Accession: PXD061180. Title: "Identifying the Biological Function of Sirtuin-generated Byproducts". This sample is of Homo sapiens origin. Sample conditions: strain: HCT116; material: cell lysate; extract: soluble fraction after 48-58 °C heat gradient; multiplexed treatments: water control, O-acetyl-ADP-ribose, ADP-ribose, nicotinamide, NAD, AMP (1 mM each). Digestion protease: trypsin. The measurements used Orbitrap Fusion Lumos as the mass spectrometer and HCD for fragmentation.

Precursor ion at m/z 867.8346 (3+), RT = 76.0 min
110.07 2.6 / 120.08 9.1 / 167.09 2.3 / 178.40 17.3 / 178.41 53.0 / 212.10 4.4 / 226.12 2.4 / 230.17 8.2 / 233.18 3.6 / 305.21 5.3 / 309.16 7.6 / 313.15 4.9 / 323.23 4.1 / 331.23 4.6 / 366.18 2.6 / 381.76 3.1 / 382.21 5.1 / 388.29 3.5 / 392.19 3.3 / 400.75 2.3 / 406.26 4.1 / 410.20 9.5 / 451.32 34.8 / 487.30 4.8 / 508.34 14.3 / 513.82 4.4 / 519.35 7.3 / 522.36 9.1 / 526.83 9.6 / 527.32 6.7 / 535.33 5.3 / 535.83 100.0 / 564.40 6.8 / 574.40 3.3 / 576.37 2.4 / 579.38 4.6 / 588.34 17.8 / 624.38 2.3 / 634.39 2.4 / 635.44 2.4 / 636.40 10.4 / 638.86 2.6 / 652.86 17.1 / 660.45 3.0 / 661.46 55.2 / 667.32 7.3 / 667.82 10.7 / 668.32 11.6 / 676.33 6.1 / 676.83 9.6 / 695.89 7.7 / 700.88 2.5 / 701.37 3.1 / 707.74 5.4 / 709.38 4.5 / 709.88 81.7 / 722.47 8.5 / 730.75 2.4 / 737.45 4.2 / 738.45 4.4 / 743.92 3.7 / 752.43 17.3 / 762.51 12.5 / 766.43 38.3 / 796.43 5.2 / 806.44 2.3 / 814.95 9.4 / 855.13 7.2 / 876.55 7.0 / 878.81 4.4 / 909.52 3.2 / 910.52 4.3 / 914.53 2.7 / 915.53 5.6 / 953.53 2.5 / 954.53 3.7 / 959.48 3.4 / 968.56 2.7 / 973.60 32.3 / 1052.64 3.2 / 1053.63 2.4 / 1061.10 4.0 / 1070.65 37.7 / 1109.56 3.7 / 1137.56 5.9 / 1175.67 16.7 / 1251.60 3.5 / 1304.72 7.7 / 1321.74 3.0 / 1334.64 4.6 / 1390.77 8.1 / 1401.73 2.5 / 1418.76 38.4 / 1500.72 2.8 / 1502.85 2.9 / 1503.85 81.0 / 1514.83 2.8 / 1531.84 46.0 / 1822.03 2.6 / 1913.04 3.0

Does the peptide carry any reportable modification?
Yes, this peptide has a TMTpro tag on the N-terminus and a TMTpro tag on K17.

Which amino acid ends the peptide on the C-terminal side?
K, that is, lysine.

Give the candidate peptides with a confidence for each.
[TMTpro]-LRPELFDENLPPNTPLK[TMTpro]
Assignment confidence: confident, 99%

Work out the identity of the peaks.
mz,ion
535.83,y7++
709.88,b9++
1503.85,a10
661.46,y3
1531.84,b10
1418.76,b9
766.43,b10++
1070.65,y7
451.32,y1
973.60,y6
588.34,b7++
652.86,b8++
1175.67,b7
762.51,y4
526.83,y7-H2O++
410.20,internal PPNT
814.95,b11++
120.08,immonium F
1390.77,a9
1304.72,b8
309.16,internal PPN
876.55,y5
564.40,y2
527.32,y7-NH3++
305.21,intact tag
313.15,internal PNT
487.30,y6++
331.23,y3++
212.10,internal PN
574.40,b2
1052.64,y7-H2O
701.37,b9-NH3++
381.76,y4++
1913.04,y14-H2O
1514.83,b10-NH3
1401.73,b9-NH3
700.88,b9-H2O++
1053.63,y7-NH3
806.44,b11-NH3++
400.75,b4++

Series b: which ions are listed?
b2, b4, b7, b8, b9, b10 and b11.

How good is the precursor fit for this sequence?
The error is -0.1 ppm relative to the theoretical m/z of 867.8347.

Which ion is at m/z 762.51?
The ion observed at m/z 762.51 is y4. It represents the last 4 residues (TPLK), charge 1+.